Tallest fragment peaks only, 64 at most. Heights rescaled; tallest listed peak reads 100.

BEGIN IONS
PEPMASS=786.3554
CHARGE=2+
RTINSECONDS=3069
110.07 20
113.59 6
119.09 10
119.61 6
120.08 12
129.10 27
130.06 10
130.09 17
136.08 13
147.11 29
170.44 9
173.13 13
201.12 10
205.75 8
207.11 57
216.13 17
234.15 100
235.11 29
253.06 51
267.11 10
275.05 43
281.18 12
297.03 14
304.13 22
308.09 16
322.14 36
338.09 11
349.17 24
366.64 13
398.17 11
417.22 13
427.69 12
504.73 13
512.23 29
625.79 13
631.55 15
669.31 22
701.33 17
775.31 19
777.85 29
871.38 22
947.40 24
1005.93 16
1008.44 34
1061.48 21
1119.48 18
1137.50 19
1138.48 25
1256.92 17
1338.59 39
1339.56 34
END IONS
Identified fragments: 147.11 (y1 +K) | 234.15 (y2 +S) | 349.17 (y3 +D) | 512.23 (y4 +Y) | 871.38 (y7 +MDI) | 1008.44 (y8 +H) | 504.73 (y8²⁺) | 1137.50 (y9 +E) | 625.79 (y10²⁺ +L) | 669.31 (y11²⁺ +S) | 235.11 (b2 +SF) | 322.14 (b3 +S) | 701.33 (b6 +LEH) | 947.40 (b8 +MD) | 1338.59 (b11 +IYD) | 129.10 (y1-H2O) | 130.09 (y1-NH3) | 216.13 (y2-H2O) | 427.69 (y7-NH3²⁺) | 1119.48 (y9-H2O) | 304.13 (b3-H2O) | 417.22 (b4-H2O) | 207.11 (a2) | 777.85 (precursor-NH3²⁺) | 173.13 (int SL-CO) | 201.12 (int SL) | 267.11 (int EH) | 110.07 (Imm-H) | 120.08 (Imm-F) | 136.08 (Imm-Y)
Proposed sequence: SFSLEHMDIYDSK
P(correct): 99%
Competing matches: none in contention
Mods: none
Calculated mass: 1570.6974 Da
Precursor error: -0.7 ppm
Bond coverage: 10 of 12
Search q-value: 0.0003
Protein match: Ectonucleotide pyrophosphatase/phosphodiesterase family member 5 (Enpp5, Q9EQG7)
Protein's organism: Mus musculus
Residues the ladder does not order: S1-F2, M7-D8

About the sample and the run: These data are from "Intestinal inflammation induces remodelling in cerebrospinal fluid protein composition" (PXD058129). The sample material stems from Mus musculus. CSF (20 µL) enriched with PreOmics ENRICH-iST kit, trypsin digestion, desalting; EASY-nLC 1000 C18 column, 100 min gradient, Q Exactive data-dependent acquisition, label-free. The sample: material: cerebrospinal fluid; extract: ENRICH-iST bead enrichment. Cleaved with trypsin. Measurements were performed with Q Exactive as the instrument.